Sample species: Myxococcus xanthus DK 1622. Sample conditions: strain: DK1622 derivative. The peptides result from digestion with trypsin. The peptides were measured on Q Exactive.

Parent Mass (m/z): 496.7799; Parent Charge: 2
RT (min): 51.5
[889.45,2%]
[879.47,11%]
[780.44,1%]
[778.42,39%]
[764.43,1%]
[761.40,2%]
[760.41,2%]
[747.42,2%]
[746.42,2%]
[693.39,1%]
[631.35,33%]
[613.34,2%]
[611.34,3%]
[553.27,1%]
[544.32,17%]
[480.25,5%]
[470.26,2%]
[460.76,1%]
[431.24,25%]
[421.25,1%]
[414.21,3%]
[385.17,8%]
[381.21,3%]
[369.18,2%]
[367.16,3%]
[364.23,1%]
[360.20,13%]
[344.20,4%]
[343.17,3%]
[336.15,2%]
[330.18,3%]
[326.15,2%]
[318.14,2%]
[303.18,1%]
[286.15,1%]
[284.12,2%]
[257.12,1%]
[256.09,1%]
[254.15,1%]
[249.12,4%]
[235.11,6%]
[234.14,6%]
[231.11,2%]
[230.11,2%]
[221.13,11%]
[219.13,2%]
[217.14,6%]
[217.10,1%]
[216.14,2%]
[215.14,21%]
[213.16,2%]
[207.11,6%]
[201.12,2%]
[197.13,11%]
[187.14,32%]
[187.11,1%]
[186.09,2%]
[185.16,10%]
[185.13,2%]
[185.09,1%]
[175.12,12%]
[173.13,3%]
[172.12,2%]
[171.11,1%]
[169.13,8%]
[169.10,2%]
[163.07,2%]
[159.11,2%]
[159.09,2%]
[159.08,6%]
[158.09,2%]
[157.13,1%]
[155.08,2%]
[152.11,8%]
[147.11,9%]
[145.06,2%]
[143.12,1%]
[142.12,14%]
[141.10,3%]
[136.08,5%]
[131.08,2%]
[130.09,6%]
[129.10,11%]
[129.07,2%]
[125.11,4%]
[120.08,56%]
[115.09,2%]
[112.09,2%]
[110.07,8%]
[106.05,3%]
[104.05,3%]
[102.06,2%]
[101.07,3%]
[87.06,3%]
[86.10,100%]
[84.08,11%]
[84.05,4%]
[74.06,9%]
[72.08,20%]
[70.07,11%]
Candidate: LTFSLAGQR [high, 99%]
Modifications: none
Molecular formula: C44H73N13O13
Calculated monoisotopic mass: 991.5451 Da
Precursor error: +0.2 ppm
Intensity explained: 66%
Bonds covered: 8 of 8
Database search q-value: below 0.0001
From protein: Aldose 1-epimerase family protein (MXAN_5892, Q1CZZ4)
Position in protein: 129-137
Residues the ladder does not order: none
Peak assignments: 74.06 is immonium T; 84.05 is immonium Q-NH3; 86.10 is immonium L/I; 101.07 is immonium Q; 112.09 is immonium R-NH3; 120.08 is immonium F; 129.07 is AG internal; 157.13 is LA-CO internal; 158.09 is y(1)-NH3; 173.13 is SL-CO internal; 175.12 is y(1); 185.13 is LA internal; 186.09 is GQ internal; 187.14 is a(2); 197.13 is b(2)-H2O; 201.12 is SL internal; 207.11 is FS-CO internal; 215.14 is b(2); 217.10 is FS-H2O internal; 221.13 is TF-CO internal; 231.11 is TF-H2O internal; 235.11 is FS internal; 249.12 is TF internal; 257.12 is AGQ internal; 286.15 is y(2)-NH3; 303.18 is y(2); 318.14 is TFS-H2O internal; 336.15 is TFS internal; 343.17 is y(3)-NH3; 344.20 is b(3)-H2O; 360.20 is y(3); 414.21 is y(4)-NH3; 431.24 is y(4); 544.32 is y(5); 613.34 is y(6)-H2O; 631.35 is y(6); 760.41 is y(7)-H2O; 778.42 is y(7); 879.47 is y(8)